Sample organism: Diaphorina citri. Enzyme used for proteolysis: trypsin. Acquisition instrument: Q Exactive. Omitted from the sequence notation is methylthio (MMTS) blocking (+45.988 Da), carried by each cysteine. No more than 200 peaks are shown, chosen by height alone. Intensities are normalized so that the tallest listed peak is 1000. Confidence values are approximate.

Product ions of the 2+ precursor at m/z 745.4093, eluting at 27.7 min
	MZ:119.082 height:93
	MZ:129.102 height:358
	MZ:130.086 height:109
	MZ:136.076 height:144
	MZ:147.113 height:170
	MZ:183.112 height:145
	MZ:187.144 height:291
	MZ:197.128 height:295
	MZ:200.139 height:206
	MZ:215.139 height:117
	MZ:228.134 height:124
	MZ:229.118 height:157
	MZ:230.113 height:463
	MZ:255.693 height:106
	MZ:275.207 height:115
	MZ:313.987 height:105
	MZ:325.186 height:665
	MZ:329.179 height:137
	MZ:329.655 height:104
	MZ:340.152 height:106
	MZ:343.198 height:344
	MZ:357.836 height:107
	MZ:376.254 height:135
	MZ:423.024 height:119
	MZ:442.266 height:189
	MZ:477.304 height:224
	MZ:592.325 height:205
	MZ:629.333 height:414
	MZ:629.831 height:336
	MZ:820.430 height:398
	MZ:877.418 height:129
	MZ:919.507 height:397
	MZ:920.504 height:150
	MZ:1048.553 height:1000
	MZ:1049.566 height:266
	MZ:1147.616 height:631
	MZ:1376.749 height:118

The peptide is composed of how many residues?
It has 13 residues.

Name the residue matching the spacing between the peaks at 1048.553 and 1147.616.
Spacing 99.063 -> valine (V), residue mass 99.068.

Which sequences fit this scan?
LTQVEVDLDTTKK
Match confidence: firm, 99%

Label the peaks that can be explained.
y1 +K at 147.113; y2 +K at 275.207; y3 +T at 376.254; y4 +T at 477.304; y5 +D at 592.325; y7 +DL at 820.430; y8 +V at 919.507; y9 +E at 1048.553; y10 +V at 1147.616; b2 +LT at 215.139; b3 +Q at 343.198; b4 +V at 442.266; y1-18 at 129.102; y1-17 at 130.086; y11-18^2 at 629.333; b2-18 at 197.128; b3-18 at 325.186; a2 at 187.144; internal-QV-28 at 200.139; internal-QV at 228.134; internal-VE at 229.118; internal-TQ at 230.113; internal-TQV at 329.179; y11-18^2+i at 629.831; y8+i at 920.504